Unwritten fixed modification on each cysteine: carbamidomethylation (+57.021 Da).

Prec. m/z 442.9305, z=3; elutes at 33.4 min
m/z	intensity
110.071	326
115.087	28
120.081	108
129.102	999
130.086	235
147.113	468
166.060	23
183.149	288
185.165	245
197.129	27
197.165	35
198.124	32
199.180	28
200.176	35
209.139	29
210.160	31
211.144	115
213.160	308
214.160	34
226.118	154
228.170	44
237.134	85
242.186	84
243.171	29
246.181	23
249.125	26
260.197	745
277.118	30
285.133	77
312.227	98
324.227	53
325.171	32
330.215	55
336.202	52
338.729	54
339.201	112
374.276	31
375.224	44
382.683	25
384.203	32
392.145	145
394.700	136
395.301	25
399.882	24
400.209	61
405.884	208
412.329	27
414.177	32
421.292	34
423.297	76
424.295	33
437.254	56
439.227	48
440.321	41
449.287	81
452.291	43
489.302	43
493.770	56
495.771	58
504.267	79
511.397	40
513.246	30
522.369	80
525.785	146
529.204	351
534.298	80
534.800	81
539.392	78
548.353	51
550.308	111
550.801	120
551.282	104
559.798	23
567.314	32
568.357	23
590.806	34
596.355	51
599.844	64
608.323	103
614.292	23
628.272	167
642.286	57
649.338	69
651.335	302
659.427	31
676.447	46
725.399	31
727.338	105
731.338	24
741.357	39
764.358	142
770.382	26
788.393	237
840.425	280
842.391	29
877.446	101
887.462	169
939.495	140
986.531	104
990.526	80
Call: KVLVVHFEDLK, probability 0.99
Mods: none; Molecular formula: C63H103N15O16; Cleavages seen: 10 of 10
Ions assigned: H immonium = 110.07, F immonium = 120.08, y1-H2O = 129.10, y1-NH3 = 130.09, y1 = 147.11, internal-VL-CO = 185.17, a2 = 200.18, internal-VH-CO = 209.14, b2-H2O = 210.16, b2-NH3 = 211.14, internal-VL = 213.16, b2 = 228.17, internal-VH = 237.13, y2-H2O = 242.19, y2-NH3 = 243.17, internal-FE-CO = 249.13, y2 = 260.20, internal-FE = 277.12, internal-HF = 285.13, internal-VLV = 312.23, b3-NH3 = 324.23, b6-NH3²⁺ = 330.22, internal-VVH = 336.20, b6²⁺ = 338.73, y3 = 375.22, internal-VHF = 384.20, internal-FED = 392.15, y6²⁺ = 394.70, a4 = 412.33, internal-HFE = 414.18, b4-NH3 = 423.30, precursor-NH3³⁺ = 437.25, b4 = 440.32, internal-LVVH = 449.29, y8²⁺ = 493.77, y4 = 504.27, a5 = 511.40, internal-VHFE = 513.25, b5-NH3 = 522.37, b9-NH3²⁺ = 525.79, internal-HFED = 529.20, b9²⁺ = 534.30, b9²⁺ 13C = 534.80, b5 = 539.39, y9²⁺ = 550.31, y10²⁺ = 599.84, y5 = 651.34, b6-NH3 = 659.43, b6 = 676.45, y6-H2O = 770.38, y6 = 788.39, y7 = 887.46, y8 = 986.53
Probably co-isolated: LPQLLDCDKVK/3 at m/z 443.58, with y2 = 246.18, b3 = 339.20, y3 = 374.28, y4 = 489.30, y5 = 649.34, y6 = 764.36, b7 = 840.43, y7 = 877.45, y8 = 990.53

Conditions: Conditions of this sample: run type: standard. Dissociation method: HCD. Origin: chemical peptide synthesis.